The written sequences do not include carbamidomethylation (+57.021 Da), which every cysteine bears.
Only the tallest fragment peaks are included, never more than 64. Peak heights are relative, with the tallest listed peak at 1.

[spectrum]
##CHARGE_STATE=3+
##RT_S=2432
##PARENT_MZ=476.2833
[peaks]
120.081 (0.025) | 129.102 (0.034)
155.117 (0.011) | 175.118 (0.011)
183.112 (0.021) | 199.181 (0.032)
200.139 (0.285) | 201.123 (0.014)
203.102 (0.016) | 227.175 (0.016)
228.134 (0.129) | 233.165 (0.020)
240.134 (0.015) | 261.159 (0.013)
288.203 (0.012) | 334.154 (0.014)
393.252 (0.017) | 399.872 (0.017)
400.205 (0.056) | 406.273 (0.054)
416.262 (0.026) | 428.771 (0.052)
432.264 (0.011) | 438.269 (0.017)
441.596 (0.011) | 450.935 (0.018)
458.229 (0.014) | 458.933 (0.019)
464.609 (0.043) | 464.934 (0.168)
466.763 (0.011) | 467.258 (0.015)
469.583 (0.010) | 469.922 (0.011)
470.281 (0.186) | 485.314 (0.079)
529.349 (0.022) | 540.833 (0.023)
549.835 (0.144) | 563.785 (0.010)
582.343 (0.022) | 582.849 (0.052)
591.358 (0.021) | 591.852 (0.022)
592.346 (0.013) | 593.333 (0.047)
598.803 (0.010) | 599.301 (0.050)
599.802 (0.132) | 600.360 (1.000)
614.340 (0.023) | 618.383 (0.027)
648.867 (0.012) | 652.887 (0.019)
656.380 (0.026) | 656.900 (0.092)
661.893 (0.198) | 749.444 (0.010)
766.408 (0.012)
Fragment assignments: 175.118 (y1 +R); 288.203 (y2 +I); 416.262 (y3 +Q); 529.349 (y4 +L); 393.252 (y6(2+) +KQ); 428.771 (y7(2+) +A); 485.314 (y8(2+) +I); 549.835 (y9(2+) +E); 600.360 (y10(2+) +T); 656.900 (y11(2+) +L); 438.269 (y11(3+)); 228.134 (b2 +NL); 458.229 (b4 +TE); 540.833 (y9-H2O(2+)); 591.358 (y10-H2O(2+)); 200.139 (a2); 470.281 (parent-H2O(3+))
Peptide candidates:
#1 NLTEIAKQLQIR (confidence 99%)
Modifications: none; Molecular formula: C62H111N19O19; Monoisotopic mass: 1425.8304 Da; Precursor error: -1.6 ppm; Bonds covered: 10 of 11; Measured neutral mass: 1425.828 Da; Order not shown by the fragments: K7-Q8

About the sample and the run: Sample conditions: run type: standard. The method of fragmentation was HCD. Material: synthetic peptides.